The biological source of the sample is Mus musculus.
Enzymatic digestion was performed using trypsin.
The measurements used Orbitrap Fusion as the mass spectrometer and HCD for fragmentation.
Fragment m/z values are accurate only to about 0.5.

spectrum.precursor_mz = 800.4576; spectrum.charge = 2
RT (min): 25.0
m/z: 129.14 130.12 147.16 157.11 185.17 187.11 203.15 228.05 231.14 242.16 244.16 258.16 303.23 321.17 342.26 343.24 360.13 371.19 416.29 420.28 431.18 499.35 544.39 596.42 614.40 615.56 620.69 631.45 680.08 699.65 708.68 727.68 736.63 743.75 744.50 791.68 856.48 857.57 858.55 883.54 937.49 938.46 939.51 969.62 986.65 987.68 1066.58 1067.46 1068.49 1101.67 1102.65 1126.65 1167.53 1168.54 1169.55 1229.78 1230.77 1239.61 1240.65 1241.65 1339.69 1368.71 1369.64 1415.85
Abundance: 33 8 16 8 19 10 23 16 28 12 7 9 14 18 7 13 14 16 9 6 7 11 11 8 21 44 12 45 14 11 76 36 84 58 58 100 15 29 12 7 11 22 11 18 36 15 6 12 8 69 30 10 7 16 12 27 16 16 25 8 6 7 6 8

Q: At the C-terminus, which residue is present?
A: Lysine, written K.

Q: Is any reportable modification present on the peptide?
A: None.

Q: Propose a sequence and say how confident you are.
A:
* LAGEKDELLSQIRK [99%]

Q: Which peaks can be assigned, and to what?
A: 129.14 = y1-H2O | 147.16 = y1 | 157.11 = a2 | 185.17 = b2 | 242.16 = b3 | 303.23 = y2 | 343.24 = a4 | 371.19 = b4 | 416.29 = y3 | 499.35 = b5 | 544.39 = y4 | 596.42 = b6-H2O | 614.40 = b6 | 615.56 = y10 2+ | 631.45 = y5 | 680.08 = y11 2+ | 708.68 = y12 2+ | 727.68 = b13 2+ | 743.75 = y13 2+ | 744.50 = y6 | 791.68 = p-H2O 2+ | 856.48 = b8 | 857.57 = y7 | 858.55 = y7 isotope | 969.62 = b9 | 986.65 = y8 | 987.68 = y8 isotope | 1101.67 = y9 | 1102.65 = y9 isotope | 1167.53 = b11-NH3 | 1229.78 = y10 | 1230.77 = y10 isotope | 1415.85 = y12

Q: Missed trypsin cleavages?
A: Yes, 2; the enzyme did not cut after K5 and R13.

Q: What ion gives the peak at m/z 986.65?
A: m/z 986.65, ion y8, the last 8 residues (ELLSQIRK), charge 1+.

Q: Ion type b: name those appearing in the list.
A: b2, b3, b4, b5, b6, b8, b9 and b13.